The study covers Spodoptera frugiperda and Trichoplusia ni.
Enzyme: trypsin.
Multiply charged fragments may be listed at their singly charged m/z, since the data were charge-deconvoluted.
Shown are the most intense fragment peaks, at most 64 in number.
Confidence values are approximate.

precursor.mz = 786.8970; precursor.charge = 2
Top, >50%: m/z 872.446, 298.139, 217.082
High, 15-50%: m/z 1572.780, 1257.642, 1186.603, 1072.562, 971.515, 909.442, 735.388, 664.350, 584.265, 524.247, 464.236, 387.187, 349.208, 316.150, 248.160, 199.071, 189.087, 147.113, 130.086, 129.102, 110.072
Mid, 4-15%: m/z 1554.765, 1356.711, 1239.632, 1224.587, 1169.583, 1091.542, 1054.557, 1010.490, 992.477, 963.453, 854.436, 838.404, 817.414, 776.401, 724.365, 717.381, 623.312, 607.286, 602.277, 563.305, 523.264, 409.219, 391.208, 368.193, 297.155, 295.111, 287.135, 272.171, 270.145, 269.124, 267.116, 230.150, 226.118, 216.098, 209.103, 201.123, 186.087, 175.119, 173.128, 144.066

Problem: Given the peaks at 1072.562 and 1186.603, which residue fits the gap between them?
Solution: Observed 114.041, residue mass 114.043, matched to asparagine (N).

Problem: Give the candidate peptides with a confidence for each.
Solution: DTVANTVHATVDTTK
Est. probability: 99%

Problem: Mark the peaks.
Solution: 110.072: Imm-H, 129.102: y1-H2O, 130.086: y1-NH3, 147.113: y1, 173.128: internal TV-CO, 186.087: internal AN, 189.087: a2, 199.071: b2-H2O, 201.123: internal TV, 209.103: internal HA, 216.098: internal NT, 217.082: b2, 230.150: y2-H2O, 248.160: y2, 269.124: internal ANT-H2O, 287.135: internal ANT, 298.139: b3-H2O, 316.150: b3, 349.208: y3, 368.193: y7^2, 387.187: b4, 409.219: internal TVHA, 464.236: y4, 563.305: y5, 584.265: b6-H2O, 602.277: b6, 664.350: y6, 717.381: y7-H2O, 735.388: y7, 838.404: b8, 854.436: y8-H2O, 872.446: y8, 909.442: b9, 971.515: y9, 992.477: b10-H2O, 1010.490: b10, 1054.557: y10-H2O, 1072.562: y10, 1091.542: b11-H2O, 1169.583: y11-NH3, 1186.603: y11, 1224.587: b12, 1239.632: y12-H2O, 1257.642: y12, 1356.711: y13, 1572.780: precursor

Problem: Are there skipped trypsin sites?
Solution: There are none.

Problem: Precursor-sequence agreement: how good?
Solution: The expected m/z is 786.8968, making the error +0.2 ppm.